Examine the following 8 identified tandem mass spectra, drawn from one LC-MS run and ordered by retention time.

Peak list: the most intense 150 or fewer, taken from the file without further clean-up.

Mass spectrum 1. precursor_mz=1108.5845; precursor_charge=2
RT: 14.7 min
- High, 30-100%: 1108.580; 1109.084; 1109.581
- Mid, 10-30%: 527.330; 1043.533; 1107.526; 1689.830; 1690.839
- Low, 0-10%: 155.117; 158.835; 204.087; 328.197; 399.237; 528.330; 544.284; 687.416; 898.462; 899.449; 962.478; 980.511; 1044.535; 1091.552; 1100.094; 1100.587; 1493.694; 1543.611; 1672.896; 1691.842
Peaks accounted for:
- y5, 544.284
- y16, 1493.694
- y18 +PV, 1689.830
- y21 2+ +AAK, 980.511
- b3 +KQA, 328.197
- b4 +A, 399.237
- b5 +K, 527.330
- b18, 1672.896
- precursor 2+, 1108.580
- b5 isotope, 528.330
- precursor 2+ isotope, 1109.084
- precursor 2+ 2nd isotope, 1109.581
- y18 isotope, 1690.839
- y18 2nd isotope, 1691.842
Peptide call: KQAAKPVATASTSATASTPGQSR - highly likely, 90%
Intensity explained: 85%

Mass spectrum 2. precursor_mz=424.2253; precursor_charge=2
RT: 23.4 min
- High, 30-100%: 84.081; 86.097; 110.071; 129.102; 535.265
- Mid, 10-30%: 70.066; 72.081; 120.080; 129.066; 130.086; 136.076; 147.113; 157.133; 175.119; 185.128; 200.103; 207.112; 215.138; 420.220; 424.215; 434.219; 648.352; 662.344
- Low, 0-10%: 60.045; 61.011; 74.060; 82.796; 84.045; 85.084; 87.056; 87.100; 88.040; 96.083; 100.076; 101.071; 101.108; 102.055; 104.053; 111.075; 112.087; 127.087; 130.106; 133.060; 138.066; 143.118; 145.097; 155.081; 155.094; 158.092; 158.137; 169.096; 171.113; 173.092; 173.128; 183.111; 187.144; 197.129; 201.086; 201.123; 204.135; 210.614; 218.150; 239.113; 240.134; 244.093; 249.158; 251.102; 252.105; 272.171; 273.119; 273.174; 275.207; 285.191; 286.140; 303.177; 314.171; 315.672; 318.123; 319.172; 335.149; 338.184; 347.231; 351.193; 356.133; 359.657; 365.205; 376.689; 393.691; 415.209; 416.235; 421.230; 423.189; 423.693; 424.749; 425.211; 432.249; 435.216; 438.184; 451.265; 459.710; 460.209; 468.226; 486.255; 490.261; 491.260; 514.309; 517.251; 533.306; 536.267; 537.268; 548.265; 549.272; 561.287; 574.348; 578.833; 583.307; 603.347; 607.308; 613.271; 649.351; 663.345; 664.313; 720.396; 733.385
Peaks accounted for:
- y1 +R, 175.119
- y2 +C(cam), 335.149
- y3 +V, 434.219
- y4 +T, 535.265
- y5 +L, 648.352
- b2 +AG, 129.066
- b3 +A, 200.103
- y1-NH3, 158.092
- y2-NH3, 318.123
- y4-H2O, 517.251
- y5-H2O 2+, 315.672
- y6-H2O 2+, 351.193
- a2, 101.071
- imm. V, 72.081
- imm. T, 74.060
- imm. L/I, 86.097
- imm. R-NH3, 112.087
- imm. L/I isotope, 87.100
- y4 isotope, 536.267
- y4 2nd isotope, 537.268
- y5 isotope, 649.351
Peptide call: AGALTVC(cam)R - almost certain, 99%
Intensity explained: 35%

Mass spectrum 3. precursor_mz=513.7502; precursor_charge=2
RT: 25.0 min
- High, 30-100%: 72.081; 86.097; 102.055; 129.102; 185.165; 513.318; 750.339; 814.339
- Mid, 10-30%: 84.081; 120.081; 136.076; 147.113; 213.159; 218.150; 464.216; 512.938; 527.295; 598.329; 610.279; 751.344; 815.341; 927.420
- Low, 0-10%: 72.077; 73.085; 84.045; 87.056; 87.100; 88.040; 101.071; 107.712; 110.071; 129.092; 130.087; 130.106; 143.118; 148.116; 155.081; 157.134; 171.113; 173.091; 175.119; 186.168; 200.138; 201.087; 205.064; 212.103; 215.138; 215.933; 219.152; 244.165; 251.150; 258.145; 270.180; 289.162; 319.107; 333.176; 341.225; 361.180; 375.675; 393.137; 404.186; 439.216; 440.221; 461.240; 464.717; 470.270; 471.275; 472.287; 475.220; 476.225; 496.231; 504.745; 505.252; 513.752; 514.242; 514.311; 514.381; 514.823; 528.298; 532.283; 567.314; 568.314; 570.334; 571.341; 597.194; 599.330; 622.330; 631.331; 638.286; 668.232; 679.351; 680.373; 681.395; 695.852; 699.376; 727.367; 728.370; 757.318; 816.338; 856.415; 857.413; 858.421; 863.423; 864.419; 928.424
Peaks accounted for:
- y1 +K, 147.113
- y2 +A, 218.150
- y3 +D, 333.176
- y5 +NY, 610.279
- y6 +M(ox), 757.318
- y7 +G, 814.339
- y8 +L, 927.420
- y8 2+, 464.216
- b2 +VL, 213.159
- b3 +G, 270.180
- y1-H2O, 129.102
- y1-NH3, 130.087
- y2-H2O, 200.138
- y7-CH4SO, 750.339
- y8-CH4SO, 863.423
- a2, 185.165
- precursor-H2O 2+, 504.745
- precursor 2+, 513.752
- internal-LG-CO, 143.118
- internal-LG, 171.113
- internal-GM(ox), 205.064
- internal-GM(ox)N, 319.107
- internal-NYD, 393.137
- imm. V, 72.081
- imm. K-NH3, 84.081
- imm. L/I, 86.097
- imm. N, 87.056
- imm. D, 88.040
- imm. Y, 136.076
- imm. V isotope, 73.085
- imm. L/I isotope, 87.100
- y1-H2O isotope, 130.106
- y1 isotope, 148.116
- a2 isotope, 186.168
- y2 isotope, 219.152
- y8 2+ isotope, 464.717
- precursor-H2O 2+ isotope, 505.252
- y7-CH4SO isotope, 751.344
- y7 isotope, 815.341
- y7 2nd isotope, 816.338
- y8-CH4SO isotope, 864.419
- y8 isotope, 928.424
Peptide call: VLGM(ox)NYDAK - almost certain, 99%
Intensity explained: 67%

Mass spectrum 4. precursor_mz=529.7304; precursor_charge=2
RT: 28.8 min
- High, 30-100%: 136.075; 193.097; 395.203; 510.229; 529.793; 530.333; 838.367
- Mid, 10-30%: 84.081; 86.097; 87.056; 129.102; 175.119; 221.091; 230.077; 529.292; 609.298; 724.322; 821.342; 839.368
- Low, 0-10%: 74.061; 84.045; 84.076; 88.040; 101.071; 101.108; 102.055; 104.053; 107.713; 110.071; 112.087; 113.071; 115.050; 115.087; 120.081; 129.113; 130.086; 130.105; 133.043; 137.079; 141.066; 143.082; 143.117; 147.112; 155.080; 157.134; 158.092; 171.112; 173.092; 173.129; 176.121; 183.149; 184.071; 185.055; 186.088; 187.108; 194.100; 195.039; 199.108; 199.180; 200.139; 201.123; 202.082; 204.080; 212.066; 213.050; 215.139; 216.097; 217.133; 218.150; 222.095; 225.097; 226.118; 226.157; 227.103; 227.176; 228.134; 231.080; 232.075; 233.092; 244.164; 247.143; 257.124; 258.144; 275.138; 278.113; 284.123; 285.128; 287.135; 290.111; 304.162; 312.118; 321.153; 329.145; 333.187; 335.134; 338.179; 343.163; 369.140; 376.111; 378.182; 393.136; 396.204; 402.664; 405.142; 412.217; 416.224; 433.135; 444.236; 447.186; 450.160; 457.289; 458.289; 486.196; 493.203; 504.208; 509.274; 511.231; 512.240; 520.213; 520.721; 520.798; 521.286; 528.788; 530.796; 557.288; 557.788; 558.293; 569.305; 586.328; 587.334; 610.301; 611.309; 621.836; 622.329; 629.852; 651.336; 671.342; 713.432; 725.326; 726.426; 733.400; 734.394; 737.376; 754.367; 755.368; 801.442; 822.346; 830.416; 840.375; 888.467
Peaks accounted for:
- y1 +R, 175.119
- y2 +Y, 338.179
- y3 +G, 395.203
- y4 +D, 510.229
- y5 +V, 609.298
- y6 +D, 724.322
- y7 +N, 838.367
- b2 +GY, 221.091
- b3 +N, 335.134
- b4 +D, 450.160
- y1-NH3, 158.092
- y2-NH3, 321.153
- y4-NH3, 493.203
- y7-NH3, 821.342
- b4-NH3, 433.135
- a2, 193.097
- precursor-H2O 2+, 520.721
- internal-YN, 278.113
- internal-NDV, 329.145
- internal-YND, 393.136
- imm. N, 87.056
- imm. D, 88.040
- imm. R-NH3, 112.087
- imm. R, 129.113
- imm. Y, 136.075
- imm. Y isotope, 137.079
- y1 isotope, 176.121
- a2 isotope, 194.100
- b2 isotope, 222.095
- y3 isotope, 396.204
- y4 isotope, 511.231
- y5 isotope, 610.301
- y5 2nd isotope, 611.309
- y6 isotope, 725.326
- y7-NH3 isotope, 822.346
- y7 isotope, 839.368
- y7 2nd isotope, 840.375
Peptide call: GYNDVDGYR - almost certain, 99%
Intensity explained: 53%
Likely interfering peptide: DNLKPEGPFEGRPK, charge 3, m/z 528.61; its peaks: y1 147.112, b2 230.077, y2 244.164, b3 343.163, y4 457.289, y5 586.328, y6 733.400, b7 754.367

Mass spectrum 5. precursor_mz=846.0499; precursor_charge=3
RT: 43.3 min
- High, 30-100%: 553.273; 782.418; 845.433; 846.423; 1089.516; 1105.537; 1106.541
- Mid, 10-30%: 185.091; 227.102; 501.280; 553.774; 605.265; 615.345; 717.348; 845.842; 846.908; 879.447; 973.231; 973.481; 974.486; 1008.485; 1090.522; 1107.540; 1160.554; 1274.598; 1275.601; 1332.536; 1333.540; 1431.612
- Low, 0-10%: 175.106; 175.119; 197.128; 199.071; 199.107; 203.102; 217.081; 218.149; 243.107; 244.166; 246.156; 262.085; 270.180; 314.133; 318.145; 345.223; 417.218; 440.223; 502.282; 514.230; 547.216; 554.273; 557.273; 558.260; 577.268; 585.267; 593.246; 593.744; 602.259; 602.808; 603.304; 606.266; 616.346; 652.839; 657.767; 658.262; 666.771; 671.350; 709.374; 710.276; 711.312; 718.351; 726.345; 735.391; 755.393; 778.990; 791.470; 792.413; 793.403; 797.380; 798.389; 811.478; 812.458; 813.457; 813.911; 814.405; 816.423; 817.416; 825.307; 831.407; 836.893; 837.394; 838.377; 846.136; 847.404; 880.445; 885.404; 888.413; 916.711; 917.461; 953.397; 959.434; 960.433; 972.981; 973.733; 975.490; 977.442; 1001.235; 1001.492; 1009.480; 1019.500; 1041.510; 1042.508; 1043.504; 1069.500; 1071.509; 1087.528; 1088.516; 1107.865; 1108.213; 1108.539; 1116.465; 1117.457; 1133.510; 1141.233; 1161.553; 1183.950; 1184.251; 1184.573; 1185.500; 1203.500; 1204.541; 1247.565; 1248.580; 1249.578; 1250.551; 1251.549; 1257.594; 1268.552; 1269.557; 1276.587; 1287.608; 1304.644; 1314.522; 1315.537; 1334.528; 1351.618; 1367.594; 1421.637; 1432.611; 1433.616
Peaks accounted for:
- y2 +AK, 218.149
- y4 +PW, 501.280
- y6 +PH, 735.391
- y7 +G, 792.413
- y8 +S, 879.447
- y8 2+, 440.223
- y9 +E, 1008.485
- y10 +P, 1105.537
- y10 2+, 553.273
- y11 2+ +V, 602.808
- y19 2+, 1133.510
- b5, 547.216
- b6 +Y, 710.276
- b7 +D, 825.307
- b8 +K, 953.397
- b9 +Y, 1116.465
- b10 +S, 1203.500
- b11 +E, 1332.536
- b11 2+, 666.771
- b12 +V, 1431.612
- y10-H2O, 1087.528
- y10-NH3, 1088.516
- b10-H2O 2+, 593.246
- b11-H2O, 1314.522
- b11-H2O 2+, 657.767
- internal-PES, 314.133
- internal-PESGPH, 605.265
- y4 isotope, 502.282
- y10 2+ isotope, 553.774
- y10 2+ 2nd isotope, 554.273
- b10-H2O 2+ isotope, 593.744
- internal-PESGPH isotope, 606.266
- y8 isotope, 880.445
- y9 isotope, 1009.480
- y10 isotope, 1106.541
- y10 2nd isotope, 1107.540
- y10 3rd isotope, 1108.539
- b11 isotope, 1333.540
- b12 isotope, 1432.611
- b12 2nd isotope, 1433.616
Peptide call: AAQEM(ox)YDKYSEVPESGPHPWAK - almost certain, 99%
Intensity explained: 38%
Likely interfering peptide: VGIM(ox)NADGTVNEEVAR, charge 2, m/z 845.91; its peaks: y1 175.119, y2 246.156, b3 270.180, y3 345.223, b4 417.218, y5 603.304, y6 717.348, y7 816.423, y8 917.461, y9 974.486, y10 1089.516, y11 1160.554, y12 1274.598, y13 1421.637

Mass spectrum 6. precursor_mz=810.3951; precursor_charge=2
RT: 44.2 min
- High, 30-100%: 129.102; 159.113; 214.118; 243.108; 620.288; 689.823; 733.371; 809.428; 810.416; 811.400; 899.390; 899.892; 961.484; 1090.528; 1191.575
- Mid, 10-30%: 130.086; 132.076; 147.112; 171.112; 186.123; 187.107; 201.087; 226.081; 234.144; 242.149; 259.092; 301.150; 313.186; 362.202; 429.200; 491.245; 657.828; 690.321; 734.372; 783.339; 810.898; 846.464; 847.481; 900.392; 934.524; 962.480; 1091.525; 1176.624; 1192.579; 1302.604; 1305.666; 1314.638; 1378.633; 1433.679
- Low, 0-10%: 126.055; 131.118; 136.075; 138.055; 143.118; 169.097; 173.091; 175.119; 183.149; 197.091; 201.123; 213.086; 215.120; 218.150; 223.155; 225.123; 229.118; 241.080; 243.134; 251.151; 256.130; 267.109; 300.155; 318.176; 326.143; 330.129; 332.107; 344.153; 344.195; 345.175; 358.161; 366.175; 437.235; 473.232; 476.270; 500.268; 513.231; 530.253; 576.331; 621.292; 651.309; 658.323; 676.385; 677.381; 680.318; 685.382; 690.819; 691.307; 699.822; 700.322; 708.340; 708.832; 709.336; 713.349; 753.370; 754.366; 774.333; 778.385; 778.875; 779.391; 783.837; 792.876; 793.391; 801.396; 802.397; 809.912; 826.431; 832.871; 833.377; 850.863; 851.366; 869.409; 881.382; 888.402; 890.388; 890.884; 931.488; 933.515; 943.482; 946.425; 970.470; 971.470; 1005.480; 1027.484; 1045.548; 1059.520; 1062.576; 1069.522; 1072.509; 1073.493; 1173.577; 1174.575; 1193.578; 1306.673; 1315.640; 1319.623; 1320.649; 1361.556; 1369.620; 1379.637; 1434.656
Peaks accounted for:
- y1 +K, 147.112
- y2 +S, 234.144
- y3 +Q, 362.202
- y4 +E, 491.245
- y5 +E, 620.288
- y6 +L, 733.371
- y7 +I, 846.464
- y8 +D, 961.484
- y9 +E, 1090.528
- y10 +T, 1191.575
- y11 +Q, 1319.623
- y12 +N, 1433.679
- b2 +SV, 187.107
- b3 +N, 301.150
- b5 +QT, 530.253
- b7 +ED, 774.333
- y1-H2O, 129.102
- y1-NH3, 130.086
- y3-H2O, 344.195
- y3-NH3, 345.175
- y4-H2O, 473.232
- y8-H2O, 943.482
- y9-H2O, 1072.509
- y9-NH3, 1073.493
- y10-H2O, 1173.577
- y11-NH3, 1302.604
- y11-H2O 2+, 651.309
- y12-H2O 2+, 708.340
- y12-NH3 2+, 708.832
- b2-H2O, 169.097
- b5-NH3, 513.231
- b8-H2O, 869.409
- b12-NH3, 1369.620
- a2, 159.113
- precursor-H2O 2+, 801.396
- internal-EDI, 358.161
- y5 isotope, 621.292
- y12-NH3 2+ isotope, 709.336
- y6 isotope, 734.372
- y8 isotope, 962.480
- y9 isotope, 1091.525
- y10-H2O isotope, 1174.575
- y10 isotope, 1192.579
- y10 2nd isotope, 1193.578
Peptide call: SVNQTEDILEEQSK - almost certain, 99%
Intensity explained: 36%

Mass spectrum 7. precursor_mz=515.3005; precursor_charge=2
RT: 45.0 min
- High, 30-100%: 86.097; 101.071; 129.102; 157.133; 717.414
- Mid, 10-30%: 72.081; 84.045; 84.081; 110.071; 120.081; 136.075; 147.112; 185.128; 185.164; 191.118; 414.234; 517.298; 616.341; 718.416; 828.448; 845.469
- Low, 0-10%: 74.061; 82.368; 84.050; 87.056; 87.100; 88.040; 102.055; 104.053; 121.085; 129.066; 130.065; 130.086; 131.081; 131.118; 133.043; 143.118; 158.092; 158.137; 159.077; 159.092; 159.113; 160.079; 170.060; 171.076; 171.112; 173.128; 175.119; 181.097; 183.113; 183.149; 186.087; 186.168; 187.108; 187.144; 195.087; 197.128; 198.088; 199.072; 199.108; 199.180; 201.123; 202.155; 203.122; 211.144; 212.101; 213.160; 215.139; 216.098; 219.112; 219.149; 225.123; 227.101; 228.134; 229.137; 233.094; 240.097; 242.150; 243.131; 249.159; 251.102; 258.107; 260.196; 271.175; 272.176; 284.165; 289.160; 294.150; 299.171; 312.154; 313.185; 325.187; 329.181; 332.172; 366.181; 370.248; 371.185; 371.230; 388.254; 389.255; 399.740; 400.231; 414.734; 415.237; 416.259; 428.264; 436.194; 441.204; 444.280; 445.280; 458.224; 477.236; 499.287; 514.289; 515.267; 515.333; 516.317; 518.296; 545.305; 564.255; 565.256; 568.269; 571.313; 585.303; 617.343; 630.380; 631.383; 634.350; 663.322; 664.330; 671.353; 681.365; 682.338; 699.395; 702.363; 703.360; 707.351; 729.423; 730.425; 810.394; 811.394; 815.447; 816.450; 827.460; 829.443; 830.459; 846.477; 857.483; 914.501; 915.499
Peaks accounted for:
- y1 +K, 147.112
- y2 +L, 260.196
- y3 +Q, 388.254
- y4 +E, 517.298
- y5 +L, 630.380
- y6 +S, 717.414
- y7 +Q, 845.469
- b2 +AL, 185.128
- b3 +Q, 313.185
- y1-H2O, 129.102
- y1-NH3, 130.086
- y3-NH3, 371.230
- y4-H2O, 499.287
- y6-H2O, 699.395
- y7-H2O, 827.460
- y7-NH3, 828.448
- y7-H2O 2+, 414.234
- a2, 157.133
- internal-SL-CO, 173.128
- internal-SL-H2O, 183.113
- internal-QS-H2O, 198.088
- internal-SL, 201.123
- internal-LE-CO, 215.139
- internal-QS, 216.098
- internal-LE-H2O, 225.123
- internal-EQ-H2O, 240.097
- internal-LQ, 242.150
- internal-LE, 243.131
- internal-EQ, 258.107
- internal-LQS, 329.181
- internal-QSLE, 458.224
- imm. E-H2O, 84.045
- imm. K-NH3, 84.081
- imm. L/I, 86.097
- imm. Q, 101.071
- imm. E, 102.055
- imm. L/I isotope, 87.100
- a2 isotope, 158.137
- y3 isotope, 389.255
- y7-H2O 2+ isotope, 414.734
- y7-H2O 2+ 2nd isotope, 415.237
- y4 isotope, 518.296
- y5 isotope, 631.383
- y6 isotope, 718.416
- y7 isotope, 846.477
Peptide call: ALQSLEQLK - almost certain, 99%
Intensity explained: 58%
Likely interfering peptide: LGGAIAEQLR, charge 2, m/z 514.30; its peaks: b2 171.112, y1 175.119, b3 228.134, b4 299.171, y3 416.259, y4 545.305, y5 616.341, y6 729.423, y8 857.483, y9 914.501

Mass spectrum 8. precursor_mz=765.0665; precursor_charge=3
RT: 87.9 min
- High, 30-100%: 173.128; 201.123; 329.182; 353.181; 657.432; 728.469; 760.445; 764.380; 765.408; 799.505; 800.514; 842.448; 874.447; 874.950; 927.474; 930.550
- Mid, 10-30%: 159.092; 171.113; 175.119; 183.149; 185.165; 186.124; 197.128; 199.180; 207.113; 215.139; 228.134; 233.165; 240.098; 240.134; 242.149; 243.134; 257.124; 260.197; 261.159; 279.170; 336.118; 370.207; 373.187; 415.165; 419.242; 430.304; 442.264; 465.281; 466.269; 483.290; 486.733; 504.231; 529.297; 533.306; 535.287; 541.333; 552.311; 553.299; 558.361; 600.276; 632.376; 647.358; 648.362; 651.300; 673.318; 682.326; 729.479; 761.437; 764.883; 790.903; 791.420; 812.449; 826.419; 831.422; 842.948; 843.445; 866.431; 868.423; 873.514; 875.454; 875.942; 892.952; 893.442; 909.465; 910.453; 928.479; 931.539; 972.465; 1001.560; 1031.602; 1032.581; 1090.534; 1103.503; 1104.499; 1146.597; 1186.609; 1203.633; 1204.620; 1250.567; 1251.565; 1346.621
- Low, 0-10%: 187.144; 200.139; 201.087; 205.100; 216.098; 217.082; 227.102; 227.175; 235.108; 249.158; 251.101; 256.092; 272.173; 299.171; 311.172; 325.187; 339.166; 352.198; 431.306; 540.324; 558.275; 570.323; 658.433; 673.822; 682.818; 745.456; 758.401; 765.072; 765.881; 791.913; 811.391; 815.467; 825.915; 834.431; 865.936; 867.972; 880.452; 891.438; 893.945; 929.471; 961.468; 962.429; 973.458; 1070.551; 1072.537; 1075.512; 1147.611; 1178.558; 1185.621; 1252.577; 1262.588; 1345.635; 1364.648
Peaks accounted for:
- y2 +LK, 260.197
- y3 2+ +L, 187.144
- y4 +G, 430.304
- y5 +Q, 558.361
- y6 +V, 657.432
- y7 +A, 728.469
- y8 +A, 799.505
- y9 +M, 930.550
- y10 +T, 1031.602
- y11 +D, 1146.597
- y12 +G, 1203.633
- b2 +QQ, 257.124
- b3 +L, 370.207
- b4 +L, 483.290
- b5 +S, 570.323
- b7 +LE, 812.449
- b8 +D, 927.474
- b9 +Y, 1090.534
- b11 +GD, 1262.588
- y5-NH3, 541.333
- y12-H2O, 1185.621
- y12-NH3, 1186.609
- b2-NH3, 240.098
- b3-H2O, 352.198
- b3-NH3, 353.181
- b4-H2O, 465.281
- b4-NH3, 466.269
- b5-H2O, 552.311
- b5-NH3, 553.299
- b8-H2O, 909.465
- b8-NH3, 910.453
- b9-H2O, 1072.537
- b12-H2O, 1345.635
- b12-NH3, 1346.621
- internal-AV, 171.113
- internal-LS-CO, 173.128
- internal-LL-CO, 199.180
- internal-VQ-CO, 200.139
- internal-LS, 201.123
- internal-LE-CO, 215.139
- internal-DT, 217.082
- internal-LL, 227.175
- internal-VQ, 228.134
- internal-QL, 242.149
- internal-LE, 243.134
- internal-AVQ, 299.171
- internal-DYG, 336.118
- internal-QLLS, 442.264
- y4 isotope, 431.306
- y6 isotope, 658.433
- y8 isotope, 800.514
- b8 isotope, 928.479
Peptide call: QQLLSLEDYGDTMAAVQGLLK - almost certain, 99%
Intensity explained: 43%

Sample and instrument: The sample was taken from Nasonia vitripennis. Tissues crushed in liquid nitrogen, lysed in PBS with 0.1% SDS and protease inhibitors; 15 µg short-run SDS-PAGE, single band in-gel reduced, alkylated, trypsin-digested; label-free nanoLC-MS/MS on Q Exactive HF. Proteins were cut into peptides with trypsin. The instrument used was Q Exactive HF.